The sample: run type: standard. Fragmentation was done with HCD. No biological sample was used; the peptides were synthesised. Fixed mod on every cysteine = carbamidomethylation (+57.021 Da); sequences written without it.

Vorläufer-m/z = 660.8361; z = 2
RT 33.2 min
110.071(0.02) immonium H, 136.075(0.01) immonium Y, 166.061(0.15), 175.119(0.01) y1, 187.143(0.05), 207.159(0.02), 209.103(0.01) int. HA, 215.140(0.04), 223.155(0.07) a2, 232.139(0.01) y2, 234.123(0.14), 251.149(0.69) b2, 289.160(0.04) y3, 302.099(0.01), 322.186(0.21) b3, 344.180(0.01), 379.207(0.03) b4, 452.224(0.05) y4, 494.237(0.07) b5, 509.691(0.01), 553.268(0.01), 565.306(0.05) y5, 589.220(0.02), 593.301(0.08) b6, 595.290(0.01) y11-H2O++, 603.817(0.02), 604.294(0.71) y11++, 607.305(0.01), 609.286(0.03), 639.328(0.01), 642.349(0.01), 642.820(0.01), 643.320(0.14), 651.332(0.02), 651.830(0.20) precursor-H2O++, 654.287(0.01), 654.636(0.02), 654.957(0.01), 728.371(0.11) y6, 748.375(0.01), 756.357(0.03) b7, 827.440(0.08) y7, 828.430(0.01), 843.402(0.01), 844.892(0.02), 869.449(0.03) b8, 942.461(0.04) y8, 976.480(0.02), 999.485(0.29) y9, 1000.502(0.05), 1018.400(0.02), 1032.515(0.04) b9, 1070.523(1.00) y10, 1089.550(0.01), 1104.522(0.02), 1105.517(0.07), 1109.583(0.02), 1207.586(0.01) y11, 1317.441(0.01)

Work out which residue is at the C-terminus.
Arginine, R.

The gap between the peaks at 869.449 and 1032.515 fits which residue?
A gap of 163.066 fits tyrosine (Y), residue mass 163.063.

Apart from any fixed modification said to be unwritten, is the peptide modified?
None to report.

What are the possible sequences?
* IHAGDVYLYGGR 99%